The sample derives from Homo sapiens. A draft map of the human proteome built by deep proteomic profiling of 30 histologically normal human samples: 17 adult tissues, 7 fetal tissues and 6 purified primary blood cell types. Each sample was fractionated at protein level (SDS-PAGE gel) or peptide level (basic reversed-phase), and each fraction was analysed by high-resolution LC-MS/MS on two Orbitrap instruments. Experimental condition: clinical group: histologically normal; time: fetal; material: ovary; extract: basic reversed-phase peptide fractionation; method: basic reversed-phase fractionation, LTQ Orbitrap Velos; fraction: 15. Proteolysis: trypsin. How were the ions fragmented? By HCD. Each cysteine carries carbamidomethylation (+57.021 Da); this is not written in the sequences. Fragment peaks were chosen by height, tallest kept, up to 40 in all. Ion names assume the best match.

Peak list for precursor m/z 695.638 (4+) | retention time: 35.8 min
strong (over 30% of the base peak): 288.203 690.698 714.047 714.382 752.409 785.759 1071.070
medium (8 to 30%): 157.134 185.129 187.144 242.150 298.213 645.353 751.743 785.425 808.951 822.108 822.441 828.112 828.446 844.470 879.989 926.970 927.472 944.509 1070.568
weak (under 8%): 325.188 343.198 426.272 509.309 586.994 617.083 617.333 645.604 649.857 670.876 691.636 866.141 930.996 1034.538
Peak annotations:
288.203  y2 +IR
1070.568  y18^2+
714.047  y18^3+
751.743  y19^3+ +I
785.425  y20^3+ +T
828.112  y21^3+ +Q
185.129  b2 +LA
298.213  b3 +L
426.272  b4 +Q
509.309  b5-H2O
157.134  a2
325.188  LQT-H2O internal
343.198  LQT internal
714.382  y18^3+ iso1
785.759  y20^3+ iso1
828.446  y21^3+ iso1
1071.070  y18^2+ iso1
Peptide call: LALQTIPEDLDLRDDSLLKNLDIR
How sure: highly likely, 90%
Mods: none; Formula: C121H207N33O41; Intensity explained: 59%; Observed mass: 2778.523 Da